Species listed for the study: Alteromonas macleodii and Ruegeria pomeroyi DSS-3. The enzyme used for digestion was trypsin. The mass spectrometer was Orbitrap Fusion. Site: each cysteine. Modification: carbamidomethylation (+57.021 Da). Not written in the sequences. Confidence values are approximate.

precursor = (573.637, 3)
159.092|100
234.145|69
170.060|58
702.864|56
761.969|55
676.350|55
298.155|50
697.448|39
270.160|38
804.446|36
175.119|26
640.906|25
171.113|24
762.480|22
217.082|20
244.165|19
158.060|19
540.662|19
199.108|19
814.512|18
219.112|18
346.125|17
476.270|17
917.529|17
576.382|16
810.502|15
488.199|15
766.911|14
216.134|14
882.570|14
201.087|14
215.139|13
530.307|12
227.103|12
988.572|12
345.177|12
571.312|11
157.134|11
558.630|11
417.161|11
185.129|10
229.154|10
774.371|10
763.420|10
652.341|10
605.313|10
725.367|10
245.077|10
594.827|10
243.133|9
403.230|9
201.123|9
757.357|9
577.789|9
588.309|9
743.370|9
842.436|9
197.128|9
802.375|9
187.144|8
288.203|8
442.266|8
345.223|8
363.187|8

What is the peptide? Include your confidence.
WKTDEAAIKAELESK (confidence 0.99)

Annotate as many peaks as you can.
{"y2": 234.145, "y3": 363.187, "y4": 476.270, "y5": 605.313, "y6": 676.350, "y7": 804.446, "y8": 917.529, "y9": 988.572, "y10++": 530.307, "y11++": 594.827, "y12++": 652.341, "y13++": 702.864, "y14++": 766.911, "b7": 802.375, "y2-H2O": 216.134, "y3-H2O": 345.177, "b2-NH3": 298.155, "internal-AI-CO": 157.134, "internal-AI": 185.129, "internal-EA": 201.087, "internal-EL-CO": 215.139, "internal-TD": 217.082, "internal-EL": 243.133, "internal-DE": 245.077, "internal-TDE": 346.125, "internal-TDEA": 417.161, "internal-IKAE": 442.266, "imm. W": 159.092}